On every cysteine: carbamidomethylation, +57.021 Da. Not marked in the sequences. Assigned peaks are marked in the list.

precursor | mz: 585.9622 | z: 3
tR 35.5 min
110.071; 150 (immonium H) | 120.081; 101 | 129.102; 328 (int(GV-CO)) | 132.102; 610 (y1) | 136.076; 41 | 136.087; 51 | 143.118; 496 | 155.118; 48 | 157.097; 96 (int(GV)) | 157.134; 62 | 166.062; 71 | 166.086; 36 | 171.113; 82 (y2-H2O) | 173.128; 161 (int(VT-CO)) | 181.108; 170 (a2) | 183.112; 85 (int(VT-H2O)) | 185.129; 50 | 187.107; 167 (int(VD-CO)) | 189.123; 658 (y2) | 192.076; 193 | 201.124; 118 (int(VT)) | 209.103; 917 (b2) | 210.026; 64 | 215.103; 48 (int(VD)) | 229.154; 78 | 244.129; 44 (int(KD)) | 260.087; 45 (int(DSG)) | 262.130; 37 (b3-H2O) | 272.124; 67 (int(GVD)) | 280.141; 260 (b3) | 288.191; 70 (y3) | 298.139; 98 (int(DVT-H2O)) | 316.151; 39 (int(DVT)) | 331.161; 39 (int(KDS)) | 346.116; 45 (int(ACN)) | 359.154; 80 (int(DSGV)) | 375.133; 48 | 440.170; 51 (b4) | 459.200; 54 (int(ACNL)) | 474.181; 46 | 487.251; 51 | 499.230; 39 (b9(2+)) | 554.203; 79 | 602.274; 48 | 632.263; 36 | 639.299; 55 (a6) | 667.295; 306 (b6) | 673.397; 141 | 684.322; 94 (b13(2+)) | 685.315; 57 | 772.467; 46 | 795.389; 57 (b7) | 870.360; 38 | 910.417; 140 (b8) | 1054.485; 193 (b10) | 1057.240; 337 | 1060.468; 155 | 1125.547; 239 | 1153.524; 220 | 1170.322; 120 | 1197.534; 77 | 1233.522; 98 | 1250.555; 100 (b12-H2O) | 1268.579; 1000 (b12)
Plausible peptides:
1. AHACNLKDSGVDVTVGL, 0.99
Modifications: only the fixed ones
Theoretical neutral mass: 1754.8621 Da
Mass error: +1.5 ppm
Explained intensity: 68%
Bond coverage: 13 of 16
Protein match: Ketol-acid reductoisomerase (NADP(+)) (ilvC, Q9HVA2)
Measured neutral mass: 1754.865 Da
Peptide ends: one end was not made by the enzyme
Residues the ladder does not order: A1-H2, N5-L6, V11-D12

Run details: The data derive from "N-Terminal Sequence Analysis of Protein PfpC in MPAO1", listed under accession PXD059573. The sample material stems from Pseudomonas aeruginosa PAO1. Cleaved with chymotrypsin. The mass spectrometer was Q Exactive HF.